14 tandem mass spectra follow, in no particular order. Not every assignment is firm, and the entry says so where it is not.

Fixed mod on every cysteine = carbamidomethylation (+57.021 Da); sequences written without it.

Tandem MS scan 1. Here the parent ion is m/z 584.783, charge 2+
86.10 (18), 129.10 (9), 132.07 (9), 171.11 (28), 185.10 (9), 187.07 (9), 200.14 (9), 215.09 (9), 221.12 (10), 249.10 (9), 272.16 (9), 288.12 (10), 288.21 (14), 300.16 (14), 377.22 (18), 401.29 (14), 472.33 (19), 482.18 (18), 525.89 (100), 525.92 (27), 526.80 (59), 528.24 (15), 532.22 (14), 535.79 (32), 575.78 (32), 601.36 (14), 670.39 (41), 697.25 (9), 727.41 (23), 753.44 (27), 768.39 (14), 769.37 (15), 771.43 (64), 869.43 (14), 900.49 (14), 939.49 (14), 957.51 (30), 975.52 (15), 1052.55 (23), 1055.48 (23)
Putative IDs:
1. LGETS(+79.97)EAILR, confident, 98%
Neutral mass: 1167.551 Da
Fragment ions:
86.10 18 Imm-L/I
129.10 9 unknown
132.07 9 unknown
171.11 28 b_2
185.10 9 unknown
187.07 9 internal-GE
200.14 9 unknown
215.09 9 unknown
221.12 10 unknown
249.10 9 unknown
272.16 9 a_3
288.12 10 unknown
288.21 14 unknown
300.16 14 b_3
377.22 18 unknown
401.29 14 y_3
472.33 19 y_4
482.18 18 unknown
525.89 100 unknown
525.92 27 unknown
526.80 59 unknown
528.24 15 y_9(2+)
532.22 14 unknown
535.79 32 p-H3PO4(2+)
575.78 32 p-H2O(2+)
601.36 14 y_5
670.39 41 y_6-H3PO4
697.25 9 b_6
727.41 23 unknown
753.44 27 unknown
768.39 14 unknown
769.37 15 unknown
771.43 64 y_7-H3PO4
869.43 14 y_7
900.49 14 y_8-H3PO4
939.49 14 unknown
957.51 30 y_9-H3PO4
975.52 15 unknown
1052.55 23 unknown
1055.48 23 y_9

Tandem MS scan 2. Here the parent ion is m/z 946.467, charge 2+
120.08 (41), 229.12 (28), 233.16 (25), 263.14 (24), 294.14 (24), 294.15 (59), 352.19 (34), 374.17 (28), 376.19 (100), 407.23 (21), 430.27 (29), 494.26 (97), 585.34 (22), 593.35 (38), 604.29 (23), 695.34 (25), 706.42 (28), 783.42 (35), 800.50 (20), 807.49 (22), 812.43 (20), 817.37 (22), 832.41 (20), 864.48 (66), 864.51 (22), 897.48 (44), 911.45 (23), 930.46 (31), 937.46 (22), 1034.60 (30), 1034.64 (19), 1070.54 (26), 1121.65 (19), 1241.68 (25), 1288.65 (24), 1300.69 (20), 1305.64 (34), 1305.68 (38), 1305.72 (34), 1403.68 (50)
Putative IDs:
1. IDFIDS(+79.97)SGLGTLVSLM(+15.99)K, tentative, 55%
2. IDFIDSS(+79.97)GLGTLVSLM(+15.99)K, tentative, 45%
Same sequence; the site is what is uncertain.
Neutral mass: 1890.919 Da
Fragment ions for the first candidate:
120.08 41 unknown
229.12 28 b_2
233.16 25 unknown
263.14 24 unknown
294.14 24 unknown
294.15 59 y_2
352.19 34 unknown
374.17 28 unknown
376.19 100 b_3
407.23 21 y_3
430.27 29 unknown
494.26 97 y_4
585.34 22 unknown
593.35 38 unknown
604.29 23 b_5
695.34 25 unknown
706.42 28 y_6
783.42 35 y_15-H3PO4(2+)
800.50 20 unknown
807.49 22 unknown
812.43 20 unknown
817.37 22 b_8-H3PO4
832.41 20 y_15(2+)
864.48 66 y_8
864.51 22 unknown
897.48 44 p-H3PO4(2+)
911.45 23 unknown
930.46 31 b_9-H3PO4
937.46 22 p-H2O(2+)
1034.60 30 y_10
1034.64 19 unknown
1070.54 26 unknown
1121.65 19 unknown
1241.68 25 unknown
1288.65 24 y_12
1300.69 20 b_13-H3PO4
1305.64 34 unknown
1305.68 38 y_13-H3PO4
1305.72 34 unknown
1403.68 50 unknown

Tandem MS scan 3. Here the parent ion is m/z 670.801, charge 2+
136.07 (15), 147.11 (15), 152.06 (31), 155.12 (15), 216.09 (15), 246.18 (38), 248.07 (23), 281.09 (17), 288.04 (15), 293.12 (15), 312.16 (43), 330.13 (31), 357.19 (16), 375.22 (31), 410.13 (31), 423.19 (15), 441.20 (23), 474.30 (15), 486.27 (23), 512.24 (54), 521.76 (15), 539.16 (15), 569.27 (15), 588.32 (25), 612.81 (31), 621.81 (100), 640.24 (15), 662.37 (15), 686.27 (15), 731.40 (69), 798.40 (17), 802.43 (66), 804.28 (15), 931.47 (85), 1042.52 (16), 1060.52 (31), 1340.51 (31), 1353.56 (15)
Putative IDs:
1. S(+79.97)LEEAGAEVEVK, confident, 99%
Neutral mass: 1339.587 Da
Fragment ions:
136.07 15 unknown
147.11 15 y_1
152.06 31 unknown
155.12 15 unknown
216.09 15 unknown
246.18 38 y_2
248.07 23 unknown
281.09 17 b_2
288.04 15 unknown
293.12 15 unknown
312.16 43 b_3-H3PO4
330.13 31 unknown
357.19 16 y_7-H2O(2+)
375.22 31 y_3
410.13 31 b_3
423.19 15 unknown
441.20 23 b_4-H3PO4
474.30 15 y_4
486.27 23 unknown
512.24 54 b_5-H3PO4
521.76 15 y_10-H2O(2+)
539.16 15 unknown
569.27 15 b_6-H3PO4
588.32 25 unknown
612.81 31 unknown
621.81 100 p-H3PO4(2+)
640.24 15 unknown
662.37 15 unknown
686.27 15 unknown
731.40 69 y_7
798.40 17 unknown
802.43 66 y_8
804.28 15 unknown
931.47 85 y_9
1042.52 16 y_10-H2O
1060.52 31 y_10
1340.51 31 unknown
1353.56 15 unknown

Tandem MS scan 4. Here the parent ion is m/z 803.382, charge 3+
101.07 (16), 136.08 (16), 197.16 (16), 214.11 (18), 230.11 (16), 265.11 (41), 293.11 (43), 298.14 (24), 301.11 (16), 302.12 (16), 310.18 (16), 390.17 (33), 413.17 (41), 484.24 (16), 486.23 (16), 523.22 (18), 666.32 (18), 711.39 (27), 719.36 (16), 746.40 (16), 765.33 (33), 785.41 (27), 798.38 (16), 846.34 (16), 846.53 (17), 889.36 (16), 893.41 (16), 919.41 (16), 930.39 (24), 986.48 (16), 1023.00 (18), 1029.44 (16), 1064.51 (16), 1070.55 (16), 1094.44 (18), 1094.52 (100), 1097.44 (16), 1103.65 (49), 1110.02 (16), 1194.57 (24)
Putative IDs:
1. EYAPAEDPGVVSVSEIYEYYK, fairly confident, 90%
Neutral mass: 2407.124 Da
Fragment ions:
101.07 16 unknown
136.08 16 Imm-Y
197.16 16 unknown
214.11 18 unknown
230.11 16 unknown
265.11 41 a_2
293.11 43 b_2
298.14 24 internal-PAE
301.11 16 unknown
302.12 16 unknown
310.18 16 y_2
390.17 33 unknown
413.17 41 unknown
484.24 16 unknown
486.23 16 unknown
523.22 18 unknown
666.32 18 unknown
711.39 27 unknown
719.36 16 unknown
746.40 16 unknown
765.33 33 y_5
785.41 27 unknown
798.38 16 unknown
846.34 16 unknown
846.53 17 unknown
889.36 16 unknown
893.41 16 unknown
919.41 16 unknown
930.39 24 b_9
986.48 16 unknown
1023.00 18 y_18(2+)
1029.44 16 b_10
1064.51 16 unknown
1070.55 16 unknown
1094.44 18 unknown
1094.52 100 y_8
1097.44 16 unknown
1103.65 49 unknown
1110.02 16 unknown
1194.57 24 unknown

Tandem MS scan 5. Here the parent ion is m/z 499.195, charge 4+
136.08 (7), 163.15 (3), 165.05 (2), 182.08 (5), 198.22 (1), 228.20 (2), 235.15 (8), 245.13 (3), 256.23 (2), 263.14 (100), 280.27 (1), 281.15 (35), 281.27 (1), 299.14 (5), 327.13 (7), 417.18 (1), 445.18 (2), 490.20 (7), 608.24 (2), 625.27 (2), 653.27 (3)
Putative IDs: unidentified
Neutral mass: 1992.751 Da

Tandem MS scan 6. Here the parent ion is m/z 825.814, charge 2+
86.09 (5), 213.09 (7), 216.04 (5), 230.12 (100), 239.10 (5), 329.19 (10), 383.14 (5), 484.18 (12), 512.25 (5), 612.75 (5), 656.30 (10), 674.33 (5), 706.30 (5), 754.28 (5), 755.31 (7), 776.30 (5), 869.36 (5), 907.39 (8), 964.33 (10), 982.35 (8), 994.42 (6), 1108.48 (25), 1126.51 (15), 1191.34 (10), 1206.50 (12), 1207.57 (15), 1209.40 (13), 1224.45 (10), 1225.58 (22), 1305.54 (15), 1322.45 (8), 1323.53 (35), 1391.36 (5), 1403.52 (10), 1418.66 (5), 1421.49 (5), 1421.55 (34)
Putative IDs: no reliable match
Neutral mass: 1649.613 Da

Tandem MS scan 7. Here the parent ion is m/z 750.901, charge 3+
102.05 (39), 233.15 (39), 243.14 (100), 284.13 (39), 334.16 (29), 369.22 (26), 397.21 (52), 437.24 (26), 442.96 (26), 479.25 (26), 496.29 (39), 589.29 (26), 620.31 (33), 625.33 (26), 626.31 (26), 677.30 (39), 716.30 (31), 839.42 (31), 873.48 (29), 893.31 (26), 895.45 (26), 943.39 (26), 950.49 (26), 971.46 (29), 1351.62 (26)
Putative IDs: not identified
Neutral mass: 2249.681 Da

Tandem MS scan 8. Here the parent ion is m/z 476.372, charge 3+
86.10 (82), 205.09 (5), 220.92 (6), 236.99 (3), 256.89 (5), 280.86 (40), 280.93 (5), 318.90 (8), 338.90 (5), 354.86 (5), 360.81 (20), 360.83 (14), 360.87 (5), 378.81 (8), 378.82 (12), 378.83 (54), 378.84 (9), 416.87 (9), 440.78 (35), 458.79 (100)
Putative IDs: unknown
Neutral mass: 1426.094 Da

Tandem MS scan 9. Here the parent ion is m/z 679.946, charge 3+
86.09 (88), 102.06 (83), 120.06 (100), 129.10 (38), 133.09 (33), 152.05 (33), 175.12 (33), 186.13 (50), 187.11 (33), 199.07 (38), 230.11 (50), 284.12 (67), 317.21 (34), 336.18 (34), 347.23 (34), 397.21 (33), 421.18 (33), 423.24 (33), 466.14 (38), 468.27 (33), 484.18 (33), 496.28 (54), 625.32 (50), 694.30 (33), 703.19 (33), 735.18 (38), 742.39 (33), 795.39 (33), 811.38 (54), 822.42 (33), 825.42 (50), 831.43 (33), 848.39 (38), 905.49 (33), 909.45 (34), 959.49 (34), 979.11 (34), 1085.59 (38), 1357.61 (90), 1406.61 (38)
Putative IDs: unidentified
Neutral mass: 2036.816 Da

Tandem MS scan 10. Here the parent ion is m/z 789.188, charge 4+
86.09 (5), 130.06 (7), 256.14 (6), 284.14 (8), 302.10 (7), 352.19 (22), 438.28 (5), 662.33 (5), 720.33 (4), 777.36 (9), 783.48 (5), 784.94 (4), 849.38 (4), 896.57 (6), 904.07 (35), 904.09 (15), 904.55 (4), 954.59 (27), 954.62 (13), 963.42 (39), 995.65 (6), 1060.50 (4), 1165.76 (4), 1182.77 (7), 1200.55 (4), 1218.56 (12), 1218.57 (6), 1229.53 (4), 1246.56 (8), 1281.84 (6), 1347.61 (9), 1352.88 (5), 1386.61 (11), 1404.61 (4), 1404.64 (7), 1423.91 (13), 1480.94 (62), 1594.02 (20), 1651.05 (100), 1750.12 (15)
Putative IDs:
1. ADDYVRENPWTGVGIGAAVGLVLGVLLSRR, fairly confident, 90%
Neutral mass: 3152.723 Da
Fragment ions:
86.09 5 Imm-L/I
130.06 7 unknown
256.14 6 internal-PW-CO
284.14 8 internal-PW
302.10 7 b_3
352.19 22 unknown
438.28 5 unknown
662.33 5 unknown
720.33 4 b_6
777.36 9 unknown
783.48 5 y_7-NH3
784.94 4 p-NH3(4+)
849.38 4 b_7
896.57 6 y_8-NH3
904.07 35 y_19(2+)
904.09 15 unknown
904.55 4 unknown
954.59 27 y_20(2+)
954.62 13 unknown
963.42 39 b_8
995.65 6 y_9-NH3
1060.50 4 unknown
1165.76 4 y_11-NH3
1182.77 7 y_11
1200.55 4 unknown
1218.56 12 a_10
1218.57 6 unknown
1229.53 4 b_10-NH3
1246.56 8 b_10
1281.84 6 y_12
1347.61 9 b_11
1352.88 5 y_13
1386.61 11 b_12-H2O
1404.61 4 b_12
1404.64 7 unknown
1423.91 13 y_14
1480.94 62 y_15
1594.02 20 y_16
1651.05 100 y_17
1750.12 15 y_18

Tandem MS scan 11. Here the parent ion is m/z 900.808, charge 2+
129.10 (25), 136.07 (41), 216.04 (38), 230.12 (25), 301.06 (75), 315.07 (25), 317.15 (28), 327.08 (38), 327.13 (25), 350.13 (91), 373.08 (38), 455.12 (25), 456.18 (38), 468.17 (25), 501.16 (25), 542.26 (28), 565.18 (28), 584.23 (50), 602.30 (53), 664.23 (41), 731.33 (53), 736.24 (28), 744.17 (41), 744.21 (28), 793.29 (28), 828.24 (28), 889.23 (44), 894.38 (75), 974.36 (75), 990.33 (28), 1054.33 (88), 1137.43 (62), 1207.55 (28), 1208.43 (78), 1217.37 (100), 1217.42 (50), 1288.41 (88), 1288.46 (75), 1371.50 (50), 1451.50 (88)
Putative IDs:
1. YGEYAYY(+79.97)EY(+79.97)EYK, tentative, 60%
2. YGEYAY(+79.97)YEY(+79.97)EYK, doubtful, 15%
3. YGEYAYY(+79.97)EYEY(+79.97)K, doubtful, 10%
4. none of these, doubtful, 15%
Same sequence; the site is what is uncertain.
Neutral mass: 1799.601 Da
Fragment ions for the first candidate:
129.10 25 y_1-H2O
136.07 41 unknown
216.04 38 unknown
230.12 25 unknown
301.06 75 unknown
315.07 25 unknown
317.15 28 unknown
327.08 38 unknown
327.13 25 unknown
350.13 91 b_3
373.08 38 unknown
455.12 25 unknown
456.18 38 unknown
468.17 25 unknown
501.16 25 unknown
542.26 28 unknown
565.18 28 unknown
584.23 50 b_5
602.30 53 unknown
664.23 41 y_4-H2O
731.33 53 unknown
736.24 28 unknown
744.17 41 unknown
744.21 28 unknown
793.29 28 y_5-H2O
828.24 28 unknown
889.23 44 unknown
894.38 75 unknown
974.36 75 unknown
990.33 28 b_7
1054.33 88 y_6
1137.43 62 unknown
1207.55 28 unknown
1208.43 78 unknown
1217.37 100 y_7
1217.42 50 unknown
1288.41 88 y_8
1288.46 75 unknown
1371.50 50 unknown
1451.50 88 y_9

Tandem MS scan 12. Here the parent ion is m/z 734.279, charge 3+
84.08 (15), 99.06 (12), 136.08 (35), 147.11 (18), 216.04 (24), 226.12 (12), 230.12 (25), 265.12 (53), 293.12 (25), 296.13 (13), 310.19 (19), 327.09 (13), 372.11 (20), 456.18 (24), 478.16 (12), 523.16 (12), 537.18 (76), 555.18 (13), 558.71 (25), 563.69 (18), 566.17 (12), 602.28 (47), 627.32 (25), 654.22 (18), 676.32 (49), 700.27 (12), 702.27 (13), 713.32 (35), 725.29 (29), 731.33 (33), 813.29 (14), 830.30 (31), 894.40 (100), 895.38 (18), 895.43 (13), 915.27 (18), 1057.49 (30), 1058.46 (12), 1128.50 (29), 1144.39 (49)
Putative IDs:
1. ASNKY(+79.97)GEY(+79.97)AYYEYEYK, leaning, 80%
2. AS(+79.97)NKYGEY(+79.97)AYYEYEYK, doubtful, 5%
3. none of these, doubtful, 15%
Same sequence; the site is what is uncertain.
Neutral mass: 2199.815 Da
Fragment ions for the first candidate:
84.08 15 unknown
99.06 12 unknown
136.08 35 Imm-Y
147.11 18 y_1
216.04 24 unknown
226.12 12 unknown
230.12 25 unknown
265.12 53 unknown
293.12 25 internal-YE
296.13 13 unknown
310.19 19 unknown
327.09 13 unknown
372.11 20 unknown
456.18 24 unknown
478.16 12 unknown
523.16 12 unknown
537.18 76 b_8(2+)
555.18 13 unknown
558.71 25 unknown
563.69 18 b_9-H2O(2+)
566.17 12 unknown
602.28 47 unknown
627.32 25 unknown
654.22 18 unknown
676.32 49 unknown
700.27 12 unknown
702.27 13 unknown
713.32 35 y_5-H2O
725.29 29 unknown
731.33 33 y_5
813.29 14 b_7-NH3
830.30 31 unknown
894.40 100 y_6
895.38 18 unknown
895.43 13 unknown
915.27 18 unknown
1057.49 30 unknown
1058.46 12 unknown
1128.50 29 y_8
1144.39 49 b_9

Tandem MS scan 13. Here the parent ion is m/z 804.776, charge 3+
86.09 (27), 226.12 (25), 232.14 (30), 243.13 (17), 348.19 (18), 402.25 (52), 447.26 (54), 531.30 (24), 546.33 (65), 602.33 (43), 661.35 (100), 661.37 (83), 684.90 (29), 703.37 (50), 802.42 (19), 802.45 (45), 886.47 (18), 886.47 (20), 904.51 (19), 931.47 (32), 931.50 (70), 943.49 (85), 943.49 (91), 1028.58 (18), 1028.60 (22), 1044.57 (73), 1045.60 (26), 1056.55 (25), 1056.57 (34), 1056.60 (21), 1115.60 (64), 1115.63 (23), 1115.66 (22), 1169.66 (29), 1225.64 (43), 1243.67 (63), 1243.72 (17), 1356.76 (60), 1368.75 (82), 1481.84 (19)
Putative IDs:
1. ATFVVDPQGIIRAIEVTAEGIGR, fairly confident, 90%
Neutral mass: 2411.306 Da
Fragment ions:
86.09 27 Imm-L/I
226.12 25 unknown
232.14 30 y_2
243.13 17 unknown
348.19 18 internal-TFV
402.25 52 y_4
447.26 54 internal-TFVV
531.30 24 y_5
546.33 65 unknown
602.33 43 y_6
661.35 100 unknown
661.37 83 unknown
684.90 29 b_13(2+)
703.37 50 y_7
802.42 19 unknown
802.45 45 y_8
886.47 18 unknown
886.47 20 unknown
904.51 19 unknown
931.47 32 y_9
931.50 70 unknown
943.49 85 unknown
943.49 91 unknown
1028.58 18 unknown
1028.60 22 unknown
1044.57 73 y_10
1045.60 26 unknown
1056.55 25 unknown
1056.57 34 unknown
1056.60 21 unknown
1115.60 64 y_11
1115.63 23 unknown
1115.66 22 unknown
1169.66 29 unknown
1225.64 43 unknown
1243.67 63 unknown
1243.72 17 unknown
1356.76 60 unknown
1368.75 82 b_13
1481.84 19 b_14

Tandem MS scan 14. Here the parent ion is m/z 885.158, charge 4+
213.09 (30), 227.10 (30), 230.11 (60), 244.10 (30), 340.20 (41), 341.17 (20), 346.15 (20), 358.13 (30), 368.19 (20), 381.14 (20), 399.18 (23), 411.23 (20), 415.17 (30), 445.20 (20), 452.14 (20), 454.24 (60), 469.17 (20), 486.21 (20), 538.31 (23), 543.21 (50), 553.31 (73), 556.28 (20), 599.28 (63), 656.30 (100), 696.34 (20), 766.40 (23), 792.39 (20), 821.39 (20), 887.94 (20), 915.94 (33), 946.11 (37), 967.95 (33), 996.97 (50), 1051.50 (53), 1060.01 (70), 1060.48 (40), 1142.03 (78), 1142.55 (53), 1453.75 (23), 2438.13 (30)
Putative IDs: no confident match
Neutral mass: 3536.603 Da

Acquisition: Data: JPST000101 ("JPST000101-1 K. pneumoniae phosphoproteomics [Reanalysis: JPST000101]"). Sample: Klebsiella pneumoniae. Digest: trypsin. MS/MS acquired on TripleTOF 5600.